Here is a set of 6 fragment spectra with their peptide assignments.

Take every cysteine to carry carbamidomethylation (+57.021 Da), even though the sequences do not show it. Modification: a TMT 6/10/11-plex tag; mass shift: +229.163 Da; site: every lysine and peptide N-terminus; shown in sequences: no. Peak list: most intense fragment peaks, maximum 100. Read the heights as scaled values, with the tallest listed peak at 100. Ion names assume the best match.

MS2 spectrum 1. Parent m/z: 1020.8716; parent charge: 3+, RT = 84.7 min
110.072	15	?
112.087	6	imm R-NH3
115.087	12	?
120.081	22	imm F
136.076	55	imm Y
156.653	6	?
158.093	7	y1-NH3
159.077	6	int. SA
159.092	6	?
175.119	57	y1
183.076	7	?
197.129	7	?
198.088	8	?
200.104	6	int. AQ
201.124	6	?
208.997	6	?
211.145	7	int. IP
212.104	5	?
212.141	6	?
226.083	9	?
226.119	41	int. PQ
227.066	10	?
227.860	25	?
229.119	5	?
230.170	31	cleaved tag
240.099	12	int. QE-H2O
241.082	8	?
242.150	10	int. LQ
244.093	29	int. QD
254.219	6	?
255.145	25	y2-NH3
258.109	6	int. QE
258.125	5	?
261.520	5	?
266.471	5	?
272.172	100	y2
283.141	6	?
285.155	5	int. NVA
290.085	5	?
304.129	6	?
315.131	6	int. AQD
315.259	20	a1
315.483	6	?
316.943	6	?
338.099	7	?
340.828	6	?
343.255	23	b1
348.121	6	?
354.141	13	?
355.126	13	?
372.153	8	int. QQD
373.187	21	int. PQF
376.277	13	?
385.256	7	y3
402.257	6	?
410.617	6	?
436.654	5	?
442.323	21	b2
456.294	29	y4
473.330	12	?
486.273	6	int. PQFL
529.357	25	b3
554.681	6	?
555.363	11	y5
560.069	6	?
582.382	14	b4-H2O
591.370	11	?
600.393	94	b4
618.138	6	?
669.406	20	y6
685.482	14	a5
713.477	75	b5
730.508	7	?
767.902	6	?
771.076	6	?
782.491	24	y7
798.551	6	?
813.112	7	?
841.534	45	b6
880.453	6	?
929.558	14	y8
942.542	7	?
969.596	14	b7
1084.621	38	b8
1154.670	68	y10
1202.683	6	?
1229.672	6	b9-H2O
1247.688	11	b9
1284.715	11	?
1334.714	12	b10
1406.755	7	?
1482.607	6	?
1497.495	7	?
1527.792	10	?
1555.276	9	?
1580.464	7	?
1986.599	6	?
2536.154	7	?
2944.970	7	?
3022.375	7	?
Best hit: LVSALQQDYSAQDQEPQFLNVAIPR picked at isotope +1
ID confidence: 0.98
Mods: only the fixed ones | Bonds covered: 19 of 24 | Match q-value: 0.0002 | Protein match: Inactive selenide, water dikinase-like protein (Sps1, O18373) | Location: 61-85

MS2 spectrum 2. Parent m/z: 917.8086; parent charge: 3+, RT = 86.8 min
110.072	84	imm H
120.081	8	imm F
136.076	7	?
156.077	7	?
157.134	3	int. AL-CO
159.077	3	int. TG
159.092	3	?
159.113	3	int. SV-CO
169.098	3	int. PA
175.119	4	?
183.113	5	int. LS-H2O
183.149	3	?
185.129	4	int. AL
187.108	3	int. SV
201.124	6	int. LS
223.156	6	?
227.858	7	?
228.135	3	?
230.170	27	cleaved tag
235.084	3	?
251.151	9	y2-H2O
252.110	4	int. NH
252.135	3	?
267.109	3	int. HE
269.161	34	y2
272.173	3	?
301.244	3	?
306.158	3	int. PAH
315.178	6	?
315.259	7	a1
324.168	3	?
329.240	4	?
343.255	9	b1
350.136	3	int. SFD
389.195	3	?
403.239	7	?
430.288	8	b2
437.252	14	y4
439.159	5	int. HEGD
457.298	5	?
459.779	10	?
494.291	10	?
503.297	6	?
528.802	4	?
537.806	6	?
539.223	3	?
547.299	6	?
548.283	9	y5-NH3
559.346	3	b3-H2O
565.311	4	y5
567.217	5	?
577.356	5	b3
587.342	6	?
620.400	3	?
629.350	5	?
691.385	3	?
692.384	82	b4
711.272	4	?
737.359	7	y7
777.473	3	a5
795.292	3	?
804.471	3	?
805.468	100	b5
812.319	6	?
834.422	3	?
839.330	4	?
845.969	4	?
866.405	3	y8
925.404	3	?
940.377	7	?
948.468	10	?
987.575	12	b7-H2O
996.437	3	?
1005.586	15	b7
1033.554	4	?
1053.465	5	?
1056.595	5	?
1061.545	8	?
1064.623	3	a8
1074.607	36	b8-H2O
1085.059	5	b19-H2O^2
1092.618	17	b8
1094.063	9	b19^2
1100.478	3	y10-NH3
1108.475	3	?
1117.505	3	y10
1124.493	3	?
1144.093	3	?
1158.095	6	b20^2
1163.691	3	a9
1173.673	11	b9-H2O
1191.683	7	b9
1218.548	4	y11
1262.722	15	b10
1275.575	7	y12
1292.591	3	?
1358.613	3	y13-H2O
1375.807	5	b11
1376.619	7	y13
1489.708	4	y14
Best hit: ISFDLLSSVALTGTNHEGDQPAHL
ID confidence: 0.99
Mods: only the fixed ones | Bonds covered: 18 of 23 | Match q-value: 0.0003 | Protein match: Electron transfer flavoprotein-ubiquinone oxidoreductase (Etf-QO, Q7JWF1) | Location: 501-524

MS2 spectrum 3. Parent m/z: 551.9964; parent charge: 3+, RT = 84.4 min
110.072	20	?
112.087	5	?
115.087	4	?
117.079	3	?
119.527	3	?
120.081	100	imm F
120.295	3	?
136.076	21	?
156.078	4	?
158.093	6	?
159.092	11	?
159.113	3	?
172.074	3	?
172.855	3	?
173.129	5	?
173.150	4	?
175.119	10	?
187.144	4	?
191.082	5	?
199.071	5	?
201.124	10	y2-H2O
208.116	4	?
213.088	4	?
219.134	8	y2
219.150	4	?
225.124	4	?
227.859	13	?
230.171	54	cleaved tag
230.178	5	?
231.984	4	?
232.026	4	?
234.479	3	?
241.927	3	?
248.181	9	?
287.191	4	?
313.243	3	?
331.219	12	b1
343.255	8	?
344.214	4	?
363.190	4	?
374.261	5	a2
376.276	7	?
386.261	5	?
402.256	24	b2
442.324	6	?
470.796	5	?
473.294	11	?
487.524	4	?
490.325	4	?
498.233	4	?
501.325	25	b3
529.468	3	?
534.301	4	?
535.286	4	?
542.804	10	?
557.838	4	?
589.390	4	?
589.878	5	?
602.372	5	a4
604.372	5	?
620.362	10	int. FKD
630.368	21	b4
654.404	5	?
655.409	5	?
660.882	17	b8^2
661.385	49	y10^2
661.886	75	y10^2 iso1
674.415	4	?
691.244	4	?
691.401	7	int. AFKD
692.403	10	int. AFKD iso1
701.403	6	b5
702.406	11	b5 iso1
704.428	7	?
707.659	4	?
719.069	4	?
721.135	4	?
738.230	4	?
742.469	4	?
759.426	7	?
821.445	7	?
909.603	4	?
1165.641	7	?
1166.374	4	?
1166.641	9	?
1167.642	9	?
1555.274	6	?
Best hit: TAVEAFKDILS picked at isotope +2
ID confidence: 0.99
Mods: only the fixed ones | Bonds covered: 7 of 10 | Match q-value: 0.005 | Protein match: RH42110p (Dmel\CG11123, Q7JX95) | Location: 655-665

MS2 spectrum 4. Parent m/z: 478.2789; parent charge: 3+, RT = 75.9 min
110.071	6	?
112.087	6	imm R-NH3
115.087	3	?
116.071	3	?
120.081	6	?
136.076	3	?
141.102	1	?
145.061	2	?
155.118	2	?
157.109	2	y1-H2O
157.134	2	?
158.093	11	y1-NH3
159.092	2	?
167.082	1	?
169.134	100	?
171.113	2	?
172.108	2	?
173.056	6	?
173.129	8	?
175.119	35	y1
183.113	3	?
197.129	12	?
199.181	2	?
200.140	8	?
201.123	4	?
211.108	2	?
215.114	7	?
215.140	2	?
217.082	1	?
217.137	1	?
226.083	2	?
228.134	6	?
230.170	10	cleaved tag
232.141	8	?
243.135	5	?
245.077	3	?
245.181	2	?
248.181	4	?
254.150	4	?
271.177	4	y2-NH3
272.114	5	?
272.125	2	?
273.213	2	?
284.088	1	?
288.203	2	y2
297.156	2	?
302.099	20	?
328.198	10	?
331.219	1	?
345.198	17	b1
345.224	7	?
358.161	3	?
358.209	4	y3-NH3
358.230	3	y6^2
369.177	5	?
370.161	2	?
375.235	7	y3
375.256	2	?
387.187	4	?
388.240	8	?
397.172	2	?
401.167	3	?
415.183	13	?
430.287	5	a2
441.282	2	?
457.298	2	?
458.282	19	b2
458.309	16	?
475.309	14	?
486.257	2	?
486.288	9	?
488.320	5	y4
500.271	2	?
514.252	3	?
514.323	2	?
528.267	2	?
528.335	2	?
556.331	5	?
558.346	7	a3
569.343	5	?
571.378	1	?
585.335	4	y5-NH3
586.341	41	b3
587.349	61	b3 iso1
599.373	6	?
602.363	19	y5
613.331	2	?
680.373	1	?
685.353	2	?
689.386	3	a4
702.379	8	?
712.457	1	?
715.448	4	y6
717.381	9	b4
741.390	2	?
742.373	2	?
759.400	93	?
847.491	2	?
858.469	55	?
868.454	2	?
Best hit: DLQMINISLR picked at isotope +1
ID confidence: 0.99
Mods: only the fixed ones | Bonds covered: 9 of 9 | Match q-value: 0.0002 | Protein match: Prohibitin (Phb2, A8DYI6) | Location: 99-108

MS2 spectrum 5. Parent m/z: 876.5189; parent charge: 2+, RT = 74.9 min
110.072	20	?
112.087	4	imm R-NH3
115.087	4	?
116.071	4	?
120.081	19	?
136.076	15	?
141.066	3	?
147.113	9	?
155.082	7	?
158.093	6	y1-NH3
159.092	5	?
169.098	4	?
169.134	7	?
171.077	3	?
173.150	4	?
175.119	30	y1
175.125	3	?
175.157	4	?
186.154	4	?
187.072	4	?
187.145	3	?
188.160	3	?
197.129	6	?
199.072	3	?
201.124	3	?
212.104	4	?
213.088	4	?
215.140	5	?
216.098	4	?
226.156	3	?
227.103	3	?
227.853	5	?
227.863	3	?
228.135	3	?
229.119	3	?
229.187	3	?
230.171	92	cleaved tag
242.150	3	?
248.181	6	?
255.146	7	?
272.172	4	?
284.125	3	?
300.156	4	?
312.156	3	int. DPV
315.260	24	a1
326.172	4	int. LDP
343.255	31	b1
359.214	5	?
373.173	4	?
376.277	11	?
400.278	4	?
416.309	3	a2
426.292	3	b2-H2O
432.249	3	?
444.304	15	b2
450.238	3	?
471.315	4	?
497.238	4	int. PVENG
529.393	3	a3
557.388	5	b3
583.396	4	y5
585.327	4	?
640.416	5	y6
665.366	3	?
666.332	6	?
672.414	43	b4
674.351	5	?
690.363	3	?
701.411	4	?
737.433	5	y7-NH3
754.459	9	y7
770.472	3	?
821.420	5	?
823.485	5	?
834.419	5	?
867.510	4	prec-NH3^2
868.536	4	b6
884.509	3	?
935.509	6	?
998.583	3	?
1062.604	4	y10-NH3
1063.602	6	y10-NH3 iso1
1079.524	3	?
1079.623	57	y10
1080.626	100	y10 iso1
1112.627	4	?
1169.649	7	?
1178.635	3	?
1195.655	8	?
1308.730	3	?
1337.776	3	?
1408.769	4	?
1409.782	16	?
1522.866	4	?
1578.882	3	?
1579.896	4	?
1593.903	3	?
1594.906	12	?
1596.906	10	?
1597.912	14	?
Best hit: ITLDPVENGPVVLR picked at isotope +1
ID confidence: 0.99
Mods: only the fixed ones | Bonds covered: 9 of 13 | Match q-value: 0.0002 | Protein match: GST-containing FLYWCH zinc-finger protein (gfzf, Q6NP69) | Location: 412-425

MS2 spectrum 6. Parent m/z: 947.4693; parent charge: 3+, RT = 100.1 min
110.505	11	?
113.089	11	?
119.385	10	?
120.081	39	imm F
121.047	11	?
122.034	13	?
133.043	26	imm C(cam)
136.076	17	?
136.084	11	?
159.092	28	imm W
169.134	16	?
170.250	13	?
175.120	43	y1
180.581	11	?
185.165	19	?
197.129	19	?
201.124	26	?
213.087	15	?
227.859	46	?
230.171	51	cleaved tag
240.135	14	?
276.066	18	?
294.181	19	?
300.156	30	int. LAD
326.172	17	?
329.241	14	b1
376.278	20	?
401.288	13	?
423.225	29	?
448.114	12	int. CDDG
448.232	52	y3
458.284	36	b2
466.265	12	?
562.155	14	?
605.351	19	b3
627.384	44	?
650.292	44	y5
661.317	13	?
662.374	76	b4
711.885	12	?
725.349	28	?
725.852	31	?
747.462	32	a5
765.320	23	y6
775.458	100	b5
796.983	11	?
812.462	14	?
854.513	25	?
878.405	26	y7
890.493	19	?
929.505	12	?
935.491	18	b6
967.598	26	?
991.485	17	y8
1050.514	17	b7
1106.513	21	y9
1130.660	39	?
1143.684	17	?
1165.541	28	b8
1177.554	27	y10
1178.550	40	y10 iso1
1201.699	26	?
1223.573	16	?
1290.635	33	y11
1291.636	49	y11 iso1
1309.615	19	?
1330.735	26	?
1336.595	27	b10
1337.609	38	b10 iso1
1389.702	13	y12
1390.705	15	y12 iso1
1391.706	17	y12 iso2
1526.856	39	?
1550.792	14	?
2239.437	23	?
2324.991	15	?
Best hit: VEFGICDDGNIVLADIIDSDSWR picked at isotope +2
ID confidence: 0.99
Mods: only the fixed ones | Bonds covered: 19 of 22 | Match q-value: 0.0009 | Protein match: Bifunctional phosphoribosylaminoimidazole carboxylase/phosphoribosylaminoimidazole succinocarboxamide synthetase (Paics, Q9I7S8) | Location: 197-219

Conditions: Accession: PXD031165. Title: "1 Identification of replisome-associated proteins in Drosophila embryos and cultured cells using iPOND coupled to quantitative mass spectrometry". Organism of origin: Drosophila melanogaster. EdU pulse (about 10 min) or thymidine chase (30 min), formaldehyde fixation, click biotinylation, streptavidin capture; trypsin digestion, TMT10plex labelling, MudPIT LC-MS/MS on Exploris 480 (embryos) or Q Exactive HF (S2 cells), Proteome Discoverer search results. Sample details: extract: iPOND streptavidin pull-down of EdU-labelled nascent chromatin; multiplexed conditions: EdU pulse and thymidine chase replicates. Digestion was done with trypsin. MS/MS fragmentation: HCD.